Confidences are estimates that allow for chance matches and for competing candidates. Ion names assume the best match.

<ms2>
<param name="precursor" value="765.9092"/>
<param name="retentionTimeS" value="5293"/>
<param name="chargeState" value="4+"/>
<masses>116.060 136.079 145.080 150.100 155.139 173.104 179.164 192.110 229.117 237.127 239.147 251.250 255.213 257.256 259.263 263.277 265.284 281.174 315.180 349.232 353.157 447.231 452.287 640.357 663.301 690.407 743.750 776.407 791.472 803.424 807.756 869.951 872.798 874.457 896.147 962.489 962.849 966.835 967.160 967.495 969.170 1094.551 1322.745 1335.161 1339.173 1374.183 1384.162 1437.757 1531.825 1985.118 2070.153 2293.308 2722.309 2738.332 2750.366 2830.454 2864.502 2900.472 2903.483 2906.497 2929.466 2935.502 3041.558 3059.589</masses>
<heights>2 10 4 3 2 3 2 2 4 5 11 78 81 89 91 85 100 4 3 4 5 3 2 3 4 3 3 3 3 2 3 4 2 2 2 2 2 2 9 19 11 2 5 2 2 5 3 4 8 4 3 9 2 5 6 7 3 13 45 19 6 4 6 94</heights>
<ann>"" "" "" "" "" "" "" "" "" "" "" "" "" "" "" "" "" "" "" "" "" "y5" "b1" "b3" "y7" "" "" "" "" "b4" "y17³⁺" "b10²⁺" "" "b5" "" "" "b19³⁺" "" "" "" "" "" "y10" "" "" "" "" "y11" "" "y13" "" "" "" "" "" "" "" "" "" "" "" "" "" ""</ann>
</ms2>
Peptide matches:
1. [+304.2071]-FSTYASDK[+304.2071]DDNK[+304.2071]LSEASGGR | 90%
Mods: a TMTpro tag on the N-terminus, a TMTpro tag on K8 and a TMTpro tag on K12
Precursor error: +3.1 ppm
Matched intensity: 4%
Observed mass: 3059.608 Da
Order not shown by the fragments: S2-T3, S6-D7, K8-D9, N11-L13, S14-E15, A16-G19

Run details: Organism: Cricetulus griseus. Sample details: run type: fraction series; strain: CHO-K1 GS; material: cells; extract: tryptic peptides, high pH reversed-phase fraction; fraction: fraction 3. Protein digestion was performed with trypsin. Instrument for these spectra: timsTOF Pro.